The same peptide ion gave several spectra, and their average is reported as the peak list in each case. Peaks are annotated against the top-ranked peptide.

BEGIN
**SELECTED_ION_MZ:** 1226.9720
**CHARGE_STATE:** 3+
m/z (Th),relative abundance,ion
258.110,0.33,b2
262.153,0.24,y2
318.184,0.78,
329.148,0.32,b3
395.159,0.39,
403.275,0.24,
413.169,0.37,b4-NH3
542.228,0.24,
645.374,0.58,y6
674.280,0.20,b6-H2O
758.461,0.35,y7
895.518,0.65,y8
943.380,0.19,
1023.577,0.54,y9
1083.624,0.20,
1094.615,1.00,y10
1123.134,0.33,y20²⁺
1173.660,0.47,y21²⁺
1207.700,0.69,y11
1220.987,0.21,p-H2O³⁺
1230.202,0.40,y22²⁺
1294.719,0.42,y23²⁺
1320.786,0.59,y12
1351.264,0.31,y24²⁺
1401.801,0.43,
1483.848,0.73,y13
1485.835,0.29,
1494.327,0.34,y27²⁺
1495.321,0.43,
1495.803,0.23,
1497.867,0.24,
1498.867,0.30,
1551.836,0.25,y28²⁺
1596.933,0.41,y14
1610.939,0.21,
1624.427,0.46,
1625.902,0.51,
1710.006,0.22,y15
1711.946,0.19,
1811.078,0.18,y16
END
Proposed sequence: QEATFDGQTLELTGTEFTLLYLLAQHLGQVVSR (prob. 99%)
Modified residues: none
Molecular formula: C165H260N42O53
Theoretical neutral mass: 3677.8941 Da
Bond coverage: 21 of 32
Residues the ladder does not order: Q1-E2, T4-F5, G7-T9, G14-F17, G28-V31, S32-R33

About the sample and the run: The sample was obtained from Escherichia coli. Peptide fragmentation: HCD.